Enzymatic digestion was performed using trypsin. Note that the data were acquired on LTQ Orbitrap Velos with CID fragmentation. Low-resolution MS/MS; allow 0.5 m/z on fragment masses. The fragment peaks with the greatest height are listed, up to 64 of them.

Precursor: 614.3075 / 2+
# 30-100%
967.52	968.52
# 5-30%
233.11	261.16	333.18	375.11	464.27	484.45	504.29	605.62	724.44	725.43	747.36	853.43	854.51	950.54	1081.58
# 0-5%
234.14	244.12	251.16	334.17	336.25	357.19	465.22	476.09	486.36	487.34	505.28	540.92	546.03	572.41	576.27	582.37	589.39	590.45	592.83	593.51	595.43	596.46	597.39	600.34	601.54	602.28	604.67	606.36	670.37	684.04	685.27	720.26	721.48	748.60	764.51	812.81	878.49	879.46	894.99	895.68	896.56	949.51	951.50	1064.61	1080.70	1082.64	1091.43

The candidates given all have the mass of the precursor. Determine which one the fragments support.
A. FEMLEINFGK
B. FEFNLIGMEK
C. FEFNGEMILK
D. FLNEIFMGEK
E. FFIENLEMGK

The answer is D. Looking at matched b and y ions, we get 6 for A, 7 for B, 9 for C, 14 for D and 5 for E.

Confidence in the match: firm
Explained peaks: 233.11 = a2; 261.16 = b2; 333.18 = y3; 357.19 = b3-H2O; 375.11 = b3; 464.27 = y4; 465.22 = y4 isotope; 484.45 = y8 2+; 487.34 = b4-NH3; 504.29 = b4; 505.28 = b4 isotope; 540.92 = y9 2+; 589.39 = a5; 600.34 = b5-NH3; 605.62 = p-H2O 2+; 724.44 = y6; 725.43 = y6 isotope; 747.36 = b6-NH3; 764.51 = b6; 853.43 = y7; 854.51 = y7 isotope; 878.49 = b7-NH3; 879.46 = b7-NH3 isotope; 950.54 = y8-NH3; 951.50 = y8-NH3 isotope; 967.52 = y8; 968.52 = y8 isotope; 1080.70 = y9; 1081.58 = b9; 1082.64 = b9 isotope